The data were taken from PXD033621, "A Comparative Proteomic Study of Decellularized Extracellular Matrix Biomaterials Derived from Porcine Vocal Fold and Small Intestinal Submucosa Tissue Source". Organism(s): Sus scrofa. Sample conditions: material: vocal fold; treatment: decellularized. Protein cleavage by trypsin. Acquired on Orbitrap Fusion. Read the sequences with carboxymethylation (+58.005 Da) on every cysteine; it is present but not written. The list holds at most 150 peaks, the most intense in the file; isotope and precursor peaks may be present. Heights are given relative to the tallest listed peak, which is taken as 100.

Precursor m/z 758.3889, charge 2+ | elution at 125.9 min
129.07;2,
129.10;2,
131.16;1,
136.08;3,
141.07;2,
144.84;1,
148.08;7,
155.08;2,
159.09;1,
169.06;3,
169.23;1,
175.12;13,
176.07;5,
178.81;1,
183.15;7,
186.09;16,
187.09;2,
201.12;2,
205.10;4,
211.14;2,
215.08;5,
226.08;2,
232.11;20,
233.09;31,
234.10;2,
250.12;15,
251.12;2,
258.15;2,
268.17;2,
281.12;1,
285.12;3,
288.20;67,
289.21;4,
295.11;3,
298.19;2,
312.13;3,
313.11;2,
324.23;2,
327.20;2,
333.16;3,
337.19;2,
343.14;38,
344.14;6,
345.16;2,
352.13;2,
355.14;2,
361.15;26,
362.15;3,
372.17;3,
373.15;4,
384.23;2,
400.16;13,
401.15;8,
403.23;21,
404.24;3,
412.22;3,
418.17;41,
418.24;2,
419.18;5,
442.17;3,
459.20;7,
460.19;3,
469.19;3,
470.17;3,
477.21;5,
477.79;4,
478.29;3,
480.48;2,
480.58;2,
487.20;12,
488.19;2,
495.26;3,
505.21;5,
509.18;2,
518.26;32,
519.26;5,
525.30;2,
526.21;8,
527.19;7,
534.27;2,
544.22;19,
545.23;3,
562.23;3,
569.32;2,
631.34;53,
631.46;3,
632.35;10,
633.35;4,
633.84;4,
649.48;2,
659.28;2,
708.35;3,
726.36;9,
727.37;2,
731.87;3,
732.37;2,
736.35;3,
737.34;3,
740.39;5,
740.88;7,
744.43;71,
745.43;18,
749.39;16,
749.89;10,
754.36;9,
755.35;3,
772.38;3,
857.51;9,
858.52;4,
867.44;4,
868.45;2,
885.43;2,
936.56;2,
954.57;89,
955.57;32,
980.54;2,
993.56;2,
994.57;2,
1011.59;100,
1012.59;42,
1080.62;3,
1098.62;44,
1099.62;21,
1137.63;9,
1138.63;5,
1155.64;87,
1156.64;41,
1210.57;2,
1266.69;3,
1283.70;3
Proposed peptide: [Formyl]-FGQGSGPILLDDLR [75%]
Observed mass: 1514.763 Da
Annotation:
* 1011.59 = y9
* 954.57 = y8
* 1155.64 = y11
* 744.43 = y6
* 288.20 = y2
* 631.34 = y5
* 1098.62 = y10
* 1012.59 = y9 iso1
* 418.17 = b4
* 1156.64 = y11 iso1
* 343.14 = b3-H2O
* 955.57 = y8 iso1
* 518.26 = y4
* 233.09 = b2
* 361.15 = b3
* 403.23 = y3
* 1099.62 = y10 iso1
* 544.22 = b6-H2O
* 745.43 = y6 iso1
* 186.09 = int(GQ)
* 749.39 = p-H2O++
* 175.12 = y1
* 400.16 = b4-H2O
* 487.20 = b5-H2O
* 632.35 = y5 iso1
* 749.89 = p-H2O++ iso1
* 754.36 = b8-H2O
* 1137.63 = y11-H2O
* 857.51 = y7
* 401.15 = b4-NH3
* 148.08 = a1
* 183.15 = int(PI-CO)
* 344.14 = int(LDD)
* 176.07 = b1
* 419.18 = b4 iso1
* 519.26 = y4 iso1
* 215.08 = b2-H2O
* 1138.63 = y11-H2O iso1
* 477.21 = a5
* 505.21 = b5
* 477.79 = y8++
* 205.10 = a2
* 867.44 = b9-H2O
* 633.35 = y5 iso2
* 633.84 = y12-NH3++
* 858.52 = y7 iso1
* 289.21 = y2 iso1
* 545.23 = b6-H2O iso1
* 562.23 = b6
* 1080.62 = y10-H2O
* 404.24 = y3 iso1
* 478.29 = y8++ iso1
* 333.16 = a3
* 362.15 = b3 iso1
* 1283.70 = y12
* 659.28 = b7
* 1210.57 = b12-H2O
* 234.10 = b2 iso1
* 324.23 = int(PIL)
* 211.14 = int(PI)
* 569.32 = y11-H2O++
* 187.09 = int(GQ) iso1
* 936.56 = y8-H2O
* 268.17 = int(GPI)
* 155.08 = int(GP)